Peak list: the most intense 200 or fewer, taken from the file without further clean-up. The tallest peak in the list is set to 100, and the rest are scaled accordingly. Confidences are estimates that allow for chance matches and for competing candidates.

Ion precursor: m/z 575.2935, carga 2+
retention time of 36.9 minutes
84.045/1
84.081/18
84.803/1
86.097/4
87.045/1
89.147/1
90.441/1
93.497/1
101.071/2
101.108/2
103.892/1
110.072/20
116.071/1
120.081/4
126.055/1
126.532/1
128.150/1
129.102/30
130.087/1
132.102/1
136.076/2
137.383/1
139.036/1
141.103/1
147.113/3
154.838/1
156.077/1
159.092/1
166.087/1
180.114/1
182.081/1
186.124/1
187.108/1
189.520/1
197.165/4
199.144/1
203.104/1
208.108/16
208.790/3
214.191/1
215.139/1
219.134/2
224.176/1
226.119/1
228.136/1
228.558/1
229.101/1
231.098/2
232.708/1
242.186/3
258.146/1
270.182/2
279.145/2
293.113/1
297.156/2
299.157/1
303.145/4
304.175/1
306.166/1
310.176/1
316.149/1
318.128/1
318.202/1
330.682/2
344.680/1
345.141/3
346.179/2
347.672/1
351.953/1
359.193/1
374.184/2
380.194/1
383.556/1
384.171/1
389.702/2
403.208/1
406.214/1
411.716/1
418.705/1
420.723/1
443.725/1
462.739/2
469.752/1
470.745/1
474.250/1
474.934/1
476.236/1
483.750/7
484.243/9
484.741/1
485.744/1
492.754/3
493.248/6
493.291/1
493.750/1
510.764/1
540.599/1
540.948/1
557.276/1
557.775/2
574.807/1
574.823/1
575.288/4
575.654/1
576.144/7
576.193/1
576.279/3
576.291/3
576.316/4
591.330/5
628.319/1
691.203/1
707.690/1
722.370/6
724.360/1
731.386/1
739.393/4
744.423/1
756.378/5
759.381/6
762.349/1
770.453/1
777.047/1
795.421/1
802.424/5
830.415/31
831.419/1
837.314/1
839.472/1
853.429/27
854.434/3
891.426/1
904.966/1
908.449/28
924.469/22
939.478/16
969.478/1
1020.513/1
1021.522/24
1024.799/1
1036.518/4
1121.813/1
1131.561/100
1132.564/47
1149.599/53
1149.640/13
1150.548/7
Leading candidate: QPAPPREAHF (confidence 99%)
Formula: C52H76N16O14
Calculated monoisotopic mass: 1148.5727 Da
Explained intensity: 30%
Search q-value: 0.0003
From protein: Large ribosomal subunit protein eL21 (RPL21, P46778)
Organism: Homo sapiens
Precursor neutral mass: 1148.572 Da
Peak assignments:
mz,ion
166.087,y1
303.145,y2
374.184,y3
756.378,y6
853.429,y7
924.469,y8
462.739,y8++
1021.522,y9
226.119,b2
297.156,b3
492.754,b9++
418.705,y7-NH3++
208.108,b2-H2O
279.145,b3-H2O
759.381,b7-NH3
380.194,b7-NH3++
830.415,b8-NH3
483.750,b9-H2O++
484.243,b9-NH3++
101.071,a1
84.045,imm(E-H2O)
110.072,imm(H)
120.081,imm(F)
484.741,b9-NH3++ 13C
831.419,b8-NH3 13C
854.434,y7 13C

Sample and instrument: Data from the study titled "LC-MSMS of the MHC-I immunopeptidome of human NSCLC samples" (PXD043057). Species of origin: Homo sapiens. Sample conditions: material: lung tumor tissue; clinical group: non-small cell lung carcinoma; extract: MHC class I immunoprecipitation (W6/32), eluted peptides. Keep in mind that nobody digested this sample with a protease before measuring it. The instrument in this experiment was orbitrap.